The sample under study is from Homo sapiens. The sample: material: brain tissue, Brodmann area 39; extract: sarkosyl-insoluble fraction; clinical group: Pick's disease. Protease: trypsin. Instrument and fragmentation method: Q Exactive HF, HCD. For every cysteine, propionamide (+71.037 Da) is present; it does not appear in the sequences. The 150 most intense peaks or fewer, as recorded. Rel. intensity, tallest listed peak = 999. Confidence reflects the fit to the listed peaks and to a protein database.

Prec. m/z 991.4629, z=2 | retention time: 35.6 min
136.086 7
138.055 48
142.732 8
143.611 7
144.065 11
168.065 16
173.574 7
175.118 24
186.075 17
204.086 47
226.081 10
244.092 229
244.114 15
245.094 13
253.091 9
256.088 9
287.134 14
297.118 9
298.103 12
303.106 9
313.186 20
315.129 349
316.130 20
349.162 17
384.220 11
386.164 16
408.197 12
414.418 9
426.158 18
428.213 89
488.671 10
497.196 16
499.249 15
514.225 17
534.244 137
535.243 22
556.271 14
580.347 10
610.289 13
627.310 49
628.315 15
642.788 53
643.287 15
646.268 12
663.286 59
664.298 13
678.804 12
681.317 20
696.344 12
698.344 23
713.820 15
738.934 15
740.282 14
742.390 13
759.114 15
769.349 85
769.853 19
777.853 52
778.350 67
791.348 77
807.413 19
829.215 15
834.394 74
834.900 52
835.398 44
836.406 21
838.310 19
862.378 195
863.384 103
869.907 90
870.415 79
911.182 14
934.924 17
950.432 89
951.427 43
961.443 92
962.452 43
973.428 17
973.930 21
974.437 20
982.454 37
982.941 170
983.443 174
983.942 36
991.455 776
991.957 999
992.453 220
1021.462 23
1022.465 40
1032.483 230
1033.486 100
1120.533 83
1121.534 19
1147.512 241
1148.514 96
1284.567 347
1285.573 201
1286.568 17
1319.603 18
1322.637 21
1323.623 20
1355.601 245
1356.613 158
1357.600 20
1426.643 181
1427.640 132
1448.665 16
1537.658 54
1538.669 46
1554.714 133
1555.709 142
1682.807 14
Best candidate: NEAIQAAHDAVAQEGQCR - secure, 99%
Mods: only the fixed ones
Mass error: +2.0 ppm
Cleavages seen: 15 of 17
Protein match: Ubiquitin carboxyl-terminal hydrolase isozyme L1 (UCHL1, P09936)
Position in protein: 136-153
Taxon: Homo sapiens
Neutral mass: 1980.911 Da
Interpreted peaks:
ion	m/z
y1	175.118
y2	349.162
y4	534.244
y5	663.286
y6	791.348
y7	862.378
y8	961.443
y9	1032.483
y10	1147.512
y11	1284.567
y11²⁺	642.788
y12	1355.601
y13	1426.643
y13²⁺	713.820
y14	1554.714
y14²⁺	777.853
y15²⁺	834.394
y16²⁺	869.907
b2	244.092
b3	315.129
b4	428.213
b5	556.271
b6	627.310
b7	698.344
b9	950.432
b10	1021.462
b11	1120.533
b14	1448.665
y14-NH3	1537.658
y14-NH3²⁺	769.349
b2-H2O	226.081
b3-H2O	297.118
b3-NH3	298.103
b7-NH3	681.317
a3	287.134
precursor-H2O²⁺	982.454
precursor-NH3²⁺	982.941
precursor²⁺	991.455
int(HD)	253.091
int(AIQ)	313.186
int(AIQA)	384.220
int(AQEG)	386.164
int(QAAH)	408.197
b2+i	245.094
b3+i	316.130
y4+i	535.243
b6+i	628.315
y11²⁺+i	643.287
y14-NH3²⁺+i	769.853
y14²⁺+i	778.350
y15²⁺+i	834.900
y15²⁺+2i	835.398
y7+i	863.384
y16²⁺+i	870.415
b9+i	951.427
y8+i	962.452
precursor-NH3²⁺+i	983.443
precursor-NH3²⁺+2i	983.942
precursor²⁺+i	991.957
precursor²⁺+2i	992.453
y9+i	1033.486
b11+i	1121.534
y10+i	1148.514
y11+i	1285.573
y11+2i	1286.568
y12+i	1356.613
y13+i	1427.640
y14-NH3+i	1538.669
y14+i	1555.709